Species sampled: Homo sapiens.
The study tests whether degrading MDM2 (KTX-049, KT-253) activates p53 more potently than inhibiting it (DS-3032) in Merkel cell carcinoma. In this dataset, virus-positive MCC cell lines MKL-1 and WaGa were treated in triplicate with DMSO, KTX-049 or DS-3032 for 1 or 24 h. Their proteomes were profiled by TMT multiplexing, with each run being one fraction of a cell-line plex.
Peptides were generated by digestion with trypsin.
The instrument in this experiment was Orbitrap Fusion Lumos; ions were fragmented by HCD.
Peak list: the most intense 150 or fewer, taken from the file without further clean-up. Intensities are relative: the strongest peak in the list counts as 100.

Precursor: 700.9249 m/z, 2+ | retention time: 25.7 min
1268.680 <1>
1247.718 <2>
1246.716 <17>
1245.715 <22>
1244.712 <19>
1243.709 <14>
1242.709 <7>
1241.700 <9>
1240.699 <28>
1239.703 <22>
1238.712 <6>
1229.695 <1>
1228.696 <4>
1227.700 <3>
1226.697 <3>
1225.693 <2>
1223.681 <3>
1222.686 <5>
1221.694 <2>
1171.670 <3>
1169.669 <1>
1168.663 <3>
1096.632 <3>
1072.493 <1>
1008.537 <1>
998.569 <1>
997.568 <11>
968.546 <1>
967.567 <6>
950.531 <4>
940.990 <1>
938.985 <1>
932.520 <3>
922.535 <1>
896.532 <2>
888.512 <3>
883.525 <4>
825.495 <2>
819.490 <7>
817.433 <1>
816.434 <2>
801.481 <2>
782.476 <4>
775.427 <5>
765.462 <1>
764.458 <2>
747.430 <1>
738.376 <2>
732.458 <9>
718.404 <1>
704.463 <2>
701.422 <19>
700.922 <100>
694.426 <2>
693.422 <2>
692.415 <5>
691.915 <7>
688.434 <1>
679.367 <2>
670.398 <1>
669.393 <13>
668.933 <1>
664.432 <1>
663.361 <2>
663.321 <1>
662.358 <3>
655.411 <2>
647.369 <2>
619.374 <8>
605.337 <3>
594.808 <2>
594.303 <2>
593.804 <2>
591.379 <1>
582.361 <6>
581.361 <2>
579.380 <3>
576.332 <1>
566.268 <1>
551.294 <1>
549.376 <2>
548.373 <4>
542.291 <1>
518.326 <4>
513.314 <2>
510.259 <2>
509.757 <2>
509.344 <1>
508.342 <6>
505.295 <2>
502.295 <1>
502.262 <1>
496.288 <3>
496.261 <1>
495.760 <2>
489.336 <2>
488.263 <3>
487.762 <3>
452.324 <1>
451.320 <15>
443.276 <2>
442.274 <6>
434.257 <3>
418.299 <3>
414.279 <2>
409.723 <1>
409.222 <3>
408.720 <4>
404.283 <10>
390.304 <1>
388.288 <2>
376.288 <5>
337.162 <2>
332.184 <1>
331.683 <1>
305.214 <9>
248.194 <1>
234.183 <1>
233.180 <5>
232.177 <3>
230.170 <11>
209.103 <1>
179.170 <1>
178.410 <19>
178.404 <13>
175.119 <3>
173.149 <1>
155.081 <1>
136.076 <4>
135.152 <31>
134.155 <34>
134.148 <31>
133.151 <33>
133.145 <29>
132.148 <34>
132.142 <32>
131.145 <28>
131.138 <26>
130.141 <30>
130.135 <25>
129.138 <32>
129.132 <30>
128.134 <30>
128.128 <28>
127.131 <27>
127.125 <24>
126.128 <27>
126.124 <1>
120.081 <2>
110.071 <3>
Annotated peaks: 451.32 y1 +K(tmtpro), 582.36 y2 +M, 669.39 y3 +S, 782.48 y4 +L, 883.53 y5 +T, 997.57 y6 +N, 404.28 b1 +(tmtpro)-V, 518.33 b2 +N, 619.37 b3 +T, 732.46 b4 +L, 819.49 b5 +S, 950.53 b6 +M, 801.48 b5-H2O, 932.52 b6-H2O, 376.29 a1, 591.38 a3, 704.46 a4, 922.54 a6, 691.92 prec-H2O++, 700.92 prec++, 305.21 whole tag, 126.12 reporter ion, 126.13 reporter ion, 127.13 reporter ion, 127.13 reporter ion, 128.13 reporter ion, 128.13 reporter ion, 129.13 reporter ion, 129.14 reporter ion, 130.14 reporter ion, 130.14 reporter ion, 131.14 reporter ion, 131.15 reporter ion, 132.14 reporter ion, 132.15 reporter ion, 133.15 reporter ion, 133.15 reporter ion, 134.15 reporter ion, 134.16 reporter ion, 135.15 reporter ion, 452.32 y1 isotope, 670.40 y3 isotope, 692.42 prec-H2O++ isotope, 701.42 prec++ isotope, 998.57 y6 isotope
Proposed peptide: (tmtpro)-VNTLSMK(tmtpro) (99%)
Chemical formula: C49[13C]14H111N11[15N]4O17S
Monoisotopic mass: 1399.8354 Da
Bonds covered: 6 of 6
Protein: Pantothenate kinase 3 (PANK3, Q9H999)
Species: Homo sapiens
Precursor neutral mass: 1399.835 Da
Likely also present: (tmtpro)-EAAAAGLPGLAR/2 at m/z 700.91, with 175.12 y1, 505.30 b2, 513.31 y5, 576.33 b3, 647.37 b4, 718.40 b5, 775.43 b6, 825.50 y9, 888.51 b7, 896.53 y10, 967.57 y11